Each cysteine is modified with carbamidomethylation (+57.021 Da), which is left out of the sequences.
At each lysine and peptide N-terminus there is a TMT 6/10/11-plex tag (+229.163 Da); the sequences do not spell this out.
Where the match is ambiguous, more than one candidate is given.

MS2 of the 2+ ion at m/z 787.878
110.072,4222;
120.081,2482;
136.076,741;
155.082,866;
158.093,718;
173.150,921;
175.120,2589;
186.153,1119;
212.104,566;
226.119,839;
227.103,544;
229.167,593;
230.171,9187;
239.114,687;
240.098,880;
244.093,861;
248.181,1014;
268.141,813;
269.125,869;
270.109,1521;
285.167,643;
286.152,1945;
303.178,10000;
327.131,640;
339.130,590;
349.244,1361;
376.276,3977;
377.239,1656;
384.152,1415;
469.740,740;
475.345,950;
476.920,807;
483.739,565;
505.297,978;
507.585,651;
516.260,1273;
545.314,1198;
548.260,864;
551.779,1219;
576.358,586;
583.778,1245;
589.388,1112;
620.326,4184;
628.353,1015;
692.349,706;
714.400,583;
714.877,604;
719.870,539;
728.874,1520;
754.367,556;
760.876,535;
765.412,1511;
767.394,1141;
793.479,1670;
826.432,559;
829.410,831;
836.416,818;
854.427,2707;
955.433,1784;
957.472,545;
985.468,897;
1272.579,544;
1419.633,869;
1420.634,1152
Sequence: FQN[+0.9840]FSMATDQR - secure, 98%
Chemical formula: C65[13C]4H104N17[15N]O22S | Theoretical neutral mass: 1573.7398 Da | Bonds covered: 8 of 10 | Protein: Macrophage scavenger receptor types I and II (Msr1, P30204) | Protein positions: 145-155 | Neutral mass: 1573.741 Da
Peak identities:
  303.178 y2
  230.171 intact tag
  620.326 b3
  854.427 b5
  175.120 y1
  120.081 Imm-F
  286.152 y2-NH3
  955.433 y8
  377.239 b1
  349.244 a1
  767.394 b4
  505.297 b2
  985.468 b6
  836.416 b5-H2O
  158.093 y1-NH3
  285.167 y2-H2O
  826.432 a5
  957.472 a6
  1272.579 b9

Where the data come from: The sample was sourced from Mus musculus. Sample conditions: strain: C57BL/6J; material: pancreatic islets.